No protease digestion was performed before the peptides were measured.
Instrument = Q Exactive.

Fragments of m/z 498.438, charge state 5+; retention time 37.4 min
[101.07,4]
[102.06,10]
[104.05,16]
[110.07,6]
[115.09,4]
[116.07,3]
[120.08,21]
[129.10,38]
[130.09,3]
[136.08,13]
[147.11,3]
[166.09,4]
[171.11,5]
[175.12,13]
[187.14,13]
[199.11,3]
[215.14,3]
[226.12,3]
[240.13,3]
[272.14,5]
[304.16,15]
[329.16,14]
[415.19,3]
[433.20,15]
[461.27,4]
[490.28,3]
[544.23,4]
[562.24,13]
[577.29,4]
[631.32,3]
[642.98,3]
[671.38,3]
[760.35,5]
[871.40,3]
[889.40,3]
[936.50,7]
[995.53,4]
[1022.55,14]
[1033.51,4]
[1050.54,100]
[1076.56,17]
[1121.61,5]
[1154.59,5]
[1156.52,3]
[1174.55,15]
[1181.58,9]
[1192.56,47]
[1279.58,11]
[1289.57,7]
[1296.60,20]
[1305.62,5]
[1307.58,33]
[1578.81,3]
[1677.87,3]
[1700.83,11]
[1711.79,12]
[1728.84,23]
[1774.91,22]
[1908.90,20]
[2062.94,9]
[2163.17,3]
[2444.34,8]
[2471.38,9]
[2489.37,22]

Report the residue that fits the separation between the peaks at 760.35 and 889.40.
They sit 129.05 apart, and that matches glutamate (E) (residue mass 129.04).

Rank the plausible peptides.
RDGPPLRGSNMDFREPTEEER
Probability correct: 0.99

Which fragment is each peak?
102.06 imm. E, 104.05 imm. M, 120.08 imm. F, 171.11 int PT-CO, 175.12 y1, 199.11 int PT, 272.14 b2, 304.16 y2, 329.16 b3, 415.19 y3-H2O, 433.20 y3, 544.23 y4-H2O, 562.24 y4, 642.98 b17(3+), 760.35 y6, 889.40 y7, 936.50 b9, 1022.55 a10, 1033.51 b10-NH3, 1050.54 b10, 1174.55 y9-H2O, 1181.58 b11, 1192.56 y9, 1279.58 b12-NH3, 1289.57 y10-H2O, 1296.60 b12, 1307.58 y10, 1700.83 a15, 1711.79 b15-NH3, 1728.84 b15, 1908.90 b17-H2O, 2062.94 y17

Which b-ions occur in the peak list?
b2, b3, b9, b10, b11, b12, b15 and b17.

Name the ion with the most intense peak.
m/z 1050.54, ion b10, the first 10 residues (RDGPPLRGSN), charge 1+.

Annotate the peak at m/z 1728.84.
m/z 1728.84 represents b15, namely the first 15 residues (RDGPPLRGSNMDFRE), charge 1+.

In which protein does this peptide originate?
Eukaryotic translation initiation factor 4H (Eif4h, Q9WUK2), residues 185 to 205 (other genes whose proteins hold it: 1).